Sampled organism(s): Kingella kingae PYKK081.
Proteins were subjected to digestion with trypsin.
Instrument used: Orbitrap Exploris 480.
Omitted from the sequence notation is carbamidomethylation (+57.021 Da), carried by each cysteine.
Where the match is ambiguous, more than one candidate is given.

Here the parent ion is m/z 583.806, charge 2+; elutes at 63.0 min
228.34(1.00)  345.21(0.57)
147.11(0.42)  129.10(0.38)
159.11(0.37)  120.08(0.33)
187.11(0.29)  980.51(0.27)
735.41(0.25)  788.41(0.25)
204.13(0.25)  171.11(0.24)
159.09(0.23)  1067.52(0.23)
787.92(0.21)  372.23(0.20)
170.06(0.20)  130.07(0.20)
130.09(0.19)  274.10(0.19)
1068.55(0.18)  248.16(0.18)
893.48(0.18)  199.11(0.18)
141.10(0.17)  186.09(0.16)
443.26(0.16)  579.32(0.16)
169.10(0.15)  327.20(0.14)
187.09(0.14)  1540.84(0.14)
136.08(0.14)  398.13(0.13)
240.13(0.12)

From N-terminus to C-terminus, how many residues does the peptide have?
12 residues.

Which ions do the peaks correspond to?
Imm-F (120.08), y1-18 (129.10), y1-17 (130.09), y1 (147.11), a2 (159.11), b2-18 (169.10), b2 (187.11), y2 (204.13), y5 (579.32), y7 (735.41), y9 (893.48), y10 (980.51)

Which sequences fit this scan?
VSSGTGVDFLGK
Probability correct: 99%

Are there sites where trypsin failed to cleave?
No missed cleavages.

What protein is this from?
PilC1 (pilC1, B6SE66), residues 1234 to 1245 (not unique: other genes encoding it, 1).

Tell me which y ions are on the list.
y1, y2, y5, y7, y9 and y10.